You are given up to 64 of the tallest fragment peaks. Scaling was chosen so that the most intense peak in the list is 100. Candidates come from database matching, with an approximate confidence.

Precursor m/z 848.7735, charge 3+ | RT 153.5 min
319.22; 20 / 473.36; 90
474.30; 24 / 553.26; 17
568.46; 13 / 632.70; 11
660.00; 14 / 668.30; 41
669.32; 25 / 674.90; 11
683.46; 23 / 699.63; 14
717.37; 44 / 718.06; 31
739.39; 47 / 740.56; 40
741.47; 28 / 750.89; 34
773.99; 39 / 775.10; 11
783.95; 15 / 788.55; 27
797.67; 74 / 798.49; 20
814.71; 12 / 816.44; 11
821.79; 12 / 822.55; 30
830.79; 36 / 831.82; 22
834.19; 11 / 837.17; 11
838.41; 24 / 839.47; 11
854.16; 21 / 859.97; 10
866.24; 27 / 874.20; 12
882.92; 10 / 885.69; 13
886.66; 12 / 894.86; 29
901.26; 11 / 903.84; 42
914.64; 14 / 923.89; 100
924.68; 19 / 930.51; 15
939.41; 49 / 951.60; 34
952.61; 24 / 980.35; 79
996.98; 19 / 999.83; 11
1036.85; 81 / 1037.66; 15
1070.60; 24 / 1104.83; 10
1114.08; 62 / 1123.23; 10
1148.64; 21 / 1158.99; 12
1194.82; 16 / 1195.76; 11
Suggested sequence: DIADTYK[TMT6plex]VETDIIVADFSSGR, 99%
Modifications: a TMT 6/10/11-plex tag on K7
Precursor mass error: +1.1 ppm
Bond coverage: 11 of 20
Source protein: Inactive hydroxysteroid dehydrogenase-like protein 1 (HSDL1, Q3SXM5)
Position in protein: 110-130
Residues the ladder does not order: D1-I2, D4-K7, E9-T10, D11-I12, F17-S18, S19-R21
Matched peaks:
b7	1036.85
b12^2	797.67
b15^2	939.41
y7	739.39
b14^2	903.84
y6	668.30
y9	951.60
b12-H2O^2	788.55
y8	838.41
y9 M+1	952.61
b10^2	683.46
b13^2	854.16
y3	319.22
b16^2	996.98
y5	553.26
b7 M+1	1037.66
b8^2	568.46
y19^2	1158.99
y8 M+1	839.47
y18^2	1123.23
b18-H2O^2	1104.83

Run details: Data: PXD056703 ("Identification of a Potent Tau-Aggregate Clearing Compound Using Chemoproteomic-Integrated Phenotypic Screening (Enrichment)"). The sample analysed here came from Homo sapiens. Experimental condition: strain: SH-SY5Y; material: cell lysate; extract: streptavidin enrichment of probe-labelled proteins. Protein cleavage by trypsin. Fragmentation was carried out by CID, with Orbitrap Fusion Lumos as the instrument. Expect fragment mass errors of up to 0.5 m/z.